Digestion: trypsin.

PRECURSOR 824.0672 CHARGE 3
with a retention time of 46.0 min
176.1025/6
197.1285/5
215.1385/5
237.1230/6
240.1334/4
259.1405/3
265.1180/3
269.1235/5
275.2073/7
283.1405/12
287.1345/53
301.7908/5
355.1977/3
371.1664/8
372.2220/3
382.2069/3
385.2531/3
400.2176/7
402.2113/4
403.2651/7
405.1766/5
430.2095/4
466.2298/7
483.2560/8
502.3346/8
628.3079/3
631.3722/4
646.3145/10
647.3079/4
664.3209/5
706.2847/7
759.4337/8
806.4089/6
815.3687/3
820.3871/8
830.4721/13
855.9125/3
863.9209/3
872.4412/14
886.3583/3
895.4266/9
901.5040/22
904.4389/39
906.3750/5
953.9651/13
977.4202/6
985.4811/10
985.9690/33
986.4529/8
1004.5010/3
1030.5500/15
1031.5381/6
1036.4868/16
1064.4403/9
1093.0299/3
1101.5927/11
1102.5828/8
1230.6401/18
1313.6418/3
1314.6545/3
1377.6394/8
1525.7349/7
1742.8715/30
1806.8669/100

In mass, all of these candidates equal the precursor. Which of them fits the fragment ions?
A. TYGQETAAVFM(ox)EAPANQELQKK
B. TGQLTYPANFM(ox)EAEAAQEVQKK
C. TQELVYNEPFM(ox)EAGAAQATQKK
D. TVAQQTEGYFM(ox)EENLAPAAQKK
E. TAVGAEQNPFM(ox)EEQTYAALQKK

TGQLTYPANFM(ox)EAEAAQEVQKK (B). Count of matched b and y ions: 3 for A, 13 for B, 3 for C, 3 for D and 3 for E.

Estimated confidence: firm, 99%
Peak annotations: 275.2073 -> y2+ | 403.2651 -> y3+ | 502.3346 -> y4+ | 631.3722 -> y5+ | 759.4337 -> y6+ | 830.4721 -> y7+ | 901.5040 -> y8+ | 1030.5500 -> y9+ | 1101.5927 -> y10+ | 1230.6401 -> y11+ | 1806.8669 -> y16+ | 287.1345 -> b3+ | 400.2176 -> b4+ | 385.2531 -> y3-H2O+ | 1742.8715 -> y16-CH4SO+ | 895.4266 -> y16-NH3++ | 269.1235 -> b3-H2O+ | 382.2069 -> b4-H2O+ | 483.2560 -> b5-H2O+ | 646.3145 -> b6-H2O+ | 647.3079 -> b6-NH3+ | 259.1405 -> a3+ | 372.2220 -> a4+ | 197.1285 -> int(LT-H2O) | 215.1385 -> int(LT) | 237.1230 -> int(TY-CO) | 265.1180 -> int(TY) | 283.1405 -> int(PAN) | 430.2095 -> int(PANF) | 706.2847 -> int(PANFM(ox)E)